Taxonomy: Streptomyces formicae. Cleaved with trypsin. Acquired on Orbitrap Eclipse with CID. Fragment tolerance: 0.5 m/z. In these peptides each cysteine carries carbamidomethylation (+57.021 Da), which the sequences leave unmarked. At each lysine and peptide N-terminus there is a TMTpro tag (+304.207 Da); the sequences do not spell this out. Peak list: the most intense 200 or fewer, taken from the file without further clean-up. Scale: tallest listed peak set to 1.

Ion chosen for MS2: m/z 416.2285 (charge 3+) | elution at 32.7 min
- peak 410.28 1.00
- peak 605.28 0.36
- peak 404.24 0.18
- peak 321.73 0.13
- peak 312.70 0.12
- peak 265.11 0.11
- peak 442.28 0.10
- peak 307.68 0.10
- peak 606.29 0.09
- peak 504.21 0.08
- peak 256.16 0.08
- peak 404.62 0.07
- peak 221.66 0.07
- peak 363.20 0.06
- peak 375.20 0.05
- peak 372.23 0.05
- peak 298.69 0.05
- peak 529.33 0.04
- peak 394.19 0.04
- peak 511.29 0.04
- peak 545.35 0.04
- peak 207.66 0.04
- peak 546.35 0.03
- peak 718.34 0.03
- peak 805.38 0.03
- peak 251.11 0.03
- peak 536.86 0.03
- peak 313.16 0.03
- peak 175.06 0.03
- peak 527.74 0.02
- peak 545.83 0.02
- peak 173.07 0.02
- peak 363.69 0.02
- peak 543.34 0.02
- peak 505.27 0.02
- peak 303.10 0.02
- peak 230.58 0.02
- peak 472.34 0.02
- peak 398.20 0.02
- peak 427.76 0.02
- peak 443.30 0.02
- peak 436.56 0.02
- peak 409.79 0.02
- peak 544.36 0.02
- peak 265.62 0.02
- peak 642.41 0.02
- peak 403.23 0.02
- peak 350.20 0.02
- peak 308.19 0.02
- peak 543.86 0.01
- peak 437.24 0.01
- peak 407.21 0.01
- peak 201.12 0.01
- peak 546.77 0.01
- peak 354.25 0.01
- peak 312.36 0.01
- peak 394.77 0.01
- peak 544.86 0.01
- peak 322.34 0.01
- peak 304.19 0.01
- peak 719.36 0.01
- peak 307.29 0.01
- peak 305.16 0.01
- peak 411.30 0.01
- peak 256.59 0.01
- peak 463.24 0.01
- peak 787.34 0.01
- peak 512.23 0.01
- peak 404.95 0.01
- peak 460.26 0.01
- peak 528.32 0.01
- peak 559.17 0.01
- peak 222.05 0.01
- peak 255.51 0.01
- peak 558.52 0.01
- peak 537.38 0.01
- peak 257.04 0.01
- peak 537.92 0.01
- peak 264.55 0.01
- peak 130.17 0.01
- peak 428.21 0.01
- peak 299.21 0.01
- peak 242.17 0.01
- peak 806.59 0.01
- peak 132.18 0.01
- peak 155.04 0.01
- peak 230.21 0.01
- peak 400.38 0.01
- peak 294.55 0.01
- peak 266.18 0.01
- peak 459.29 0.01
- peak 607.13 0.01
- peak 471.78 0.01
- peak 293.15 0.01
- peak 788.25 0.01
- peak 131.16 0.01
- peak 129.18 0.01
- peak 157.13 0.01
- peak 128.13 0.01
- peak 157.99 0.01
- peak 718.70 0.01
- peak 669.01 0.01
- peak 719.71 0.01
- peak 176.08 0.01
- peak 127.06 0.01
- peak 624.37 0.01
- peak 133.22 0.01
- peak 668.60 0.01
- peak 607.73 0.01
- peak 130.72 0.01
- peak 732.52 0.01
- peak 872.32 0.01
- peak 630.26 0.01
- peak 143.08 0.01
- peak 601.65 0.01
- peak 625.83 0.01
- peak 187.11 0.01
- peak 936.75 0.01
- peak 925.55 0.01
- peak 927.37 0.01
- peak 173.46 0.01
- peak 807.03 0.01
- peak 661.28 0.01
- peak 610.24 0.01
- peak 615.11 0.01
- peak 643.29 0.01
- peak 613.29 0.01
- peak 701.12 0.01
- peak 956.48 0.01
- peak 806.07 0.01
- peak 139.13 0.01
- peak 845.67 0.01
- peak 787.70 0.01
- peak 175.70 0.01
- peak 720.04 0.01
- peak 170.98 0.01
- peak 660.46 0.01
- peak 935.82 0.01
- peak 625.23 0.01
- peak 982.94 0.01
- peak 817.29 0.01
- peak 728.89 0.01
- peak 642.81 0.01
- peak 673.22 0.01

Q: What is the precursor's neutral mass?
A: It comes to 1245.664 Da, via (m/z − 1.00728) × 3.

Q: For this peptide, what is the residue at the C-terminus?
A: Arginine [R].

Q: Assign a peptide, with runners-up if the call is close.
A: HSLTEAER
Match confidence: 0.99

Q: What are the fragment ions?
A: 175.06 [y1], 375.20 [y3], 504.21 [y4], 605.28 [y5], 718.34 [y6], 805.38 [y7], 442.28 [b1], 221.66 [b1++], 529.33 [b2], 265.11 [b2++], 321.73 [b3++], 372.23 [b4++], 536.86 [b7++], 394.19 [y7-H2O++], 511.29 [b2-H2O], 312.70 [b3-H2O++], 363.20 [b4-H2O++], 527.74 [b7-H2O++], 410.28 [precursor-H2O+++], 443.30 [b1 M+1], 505.27 [y4 M+1], 512.23 [b2-H2O M+1], 606.29 [y5 M+1]